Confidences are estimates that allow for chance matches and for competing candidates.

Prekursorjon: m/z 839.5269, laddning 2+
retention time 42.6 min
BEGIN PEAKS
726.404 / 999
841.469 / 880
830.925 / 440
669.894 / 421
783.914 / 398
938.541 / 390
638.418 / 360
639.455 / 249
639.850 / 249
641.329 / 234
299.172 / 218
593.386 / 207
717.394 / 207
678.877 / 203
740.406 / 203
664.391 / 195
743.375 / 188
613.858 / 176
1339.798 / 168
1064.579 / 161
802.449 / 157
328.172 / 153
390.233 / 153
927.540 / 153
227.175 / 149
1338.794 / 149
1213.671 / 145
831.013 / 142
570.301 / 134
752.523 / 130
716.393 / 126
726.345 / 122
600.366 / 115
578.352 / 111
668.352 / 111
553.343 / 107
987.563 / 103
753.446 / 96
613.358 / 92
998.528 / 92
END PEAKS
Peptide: LIILGQLPVDLDKLK
Conf.: 0.90
Modified residues: none | Formula: C79H140N18O21 | Matched intensity: 18% | Bonds covered: 5 of 14 | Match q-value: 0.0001 | Precursor neutral mass: 1677.039 Da | Stretches of unproven order: G5-Q6, P8-K15
Marked peaks:
BEGIN PEAKS
726.404 / 999 = n/a
841.469 / 880 = n/a
830.925 / 440 = n/a
669.894 / 421 = y12^2+
783.914 / 398 = n/a
938.541 / 390 = n/a
638.418 / 360 = b6
639.455 / 249 = n/a
639.850 / 249 = n/a
641.329 / 234 = n/a
299.172 / 218 = n/a
593.386 / 207 = n/a
717.394 / 207 = n/a
678.877 / 203 = n/a
740.406 / 203 = n/a
664.391 / 195 = n/a
743.375 / 188 = n/a
613.858 / 176 = n/a
1339.798 / 168 = y12 13C
1064.579 / 161 = n/a
802.449 / 157 = n/a
328.172 / 153 = n/a
390.233 / 153 = n/a
927.540 / 153 = y8
227.175 / 149 = b2
1338.794 / 149 = y12
1213.671 / 145 = n/a
831.013 / 142 = parent-NH3^2+
570.301 / 134 = n/a
752.523 / 130 = n/a
716.393 / 126 = n/a
726.345 / 122 = n/a
600.366 / 115 = n/a
578.352 / 111 = n/a
668.352 / 111 = n/a
553.343 / 107 = n/a
987.563 / 103 = n/a
753.446 / 96 = n/a
613.358 / 92 = y11^2+
998.528 / 92 = n/a
END PEAKS

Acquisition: In terms of species, the sample is from Flavobacterium sp. F52. Sample conditions: strain: DSM2064 (UW101); material: whole cells; medium: minimal A medium with glucose. The peptides come from proteins digested with trypsin. What were the spectra measured on? Orbitrap Fusion.